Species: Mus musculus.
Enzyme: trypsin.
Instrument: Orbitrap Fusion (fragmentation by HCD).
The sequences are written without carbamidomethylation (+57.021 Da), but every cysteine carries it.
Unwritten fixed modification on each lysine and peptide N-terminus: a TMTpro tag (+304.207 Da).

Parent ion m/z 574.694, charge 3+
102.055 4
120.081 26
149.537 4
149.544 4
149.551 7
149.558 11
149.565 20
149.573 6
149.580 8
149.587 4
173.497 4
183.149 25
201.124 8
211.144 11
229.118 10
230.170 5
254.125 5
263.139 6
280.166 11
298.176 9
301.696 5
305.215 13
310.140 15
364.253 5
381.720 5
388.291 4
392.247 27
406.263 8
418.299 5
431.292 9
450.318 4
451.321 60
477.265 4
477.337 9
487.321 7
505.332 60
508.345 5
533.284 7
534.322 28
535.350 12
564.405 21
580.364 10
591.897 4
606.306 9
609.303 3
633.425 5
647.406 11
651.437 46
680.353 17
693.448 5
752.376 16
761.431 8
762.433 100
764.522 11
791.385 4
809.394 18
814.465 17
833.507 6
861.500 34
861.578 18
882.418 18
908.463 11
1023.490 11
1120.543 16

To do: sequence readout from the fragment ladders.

Precursor (3+) at m/z 574.694: neutral mass 1721.060 Da.

y-ion ladder, read starting at the C-terminus, from H2O plus a proton (19.018):
y1 451.321: +432.303 = K(+304.21)
y2 564.405: +113.084 = L/I
y3 651.437: +87.032 = S
y4 764.522: +113.085 = L/I
y5 861.578: +97.056 = P
From the final y ion to the full peptide (MH+): 860.49 = an unresolved gap

For the b series, read from the N-terminus and start from a proton (1.007):
b1 406.263: +405.256 = T with the terminal +304.21
b2 534.322: +128.059 = Q
b3 647.406: +113.084 = L/I
b4 762.433: +115.027 = D
b5 861.500: +99.067 = V

Matched to TQIDVPLSLK, 1721.058 Da calc. The mass differences alone cannot distinguish L from I.

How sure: 0.99
Identified fragments: y(1) +K at 451.321, y(2) +L at 564.405, y(3) +S at 651.437, y(4) +L at 764.522, y(5) +P at 861.578, y(5)²⁺ at 431.292, b(1) +T at 406.263, b(2) +Q at 534.322, b(3) +I at 647.406, b(4) +D at 762.433, b(5) +V at 861.500, y(3)-H2O at 633.425, a(5) at 833.507, int PLS-H2O at 280.166, int PLS at 298.176, whole tag at 305.215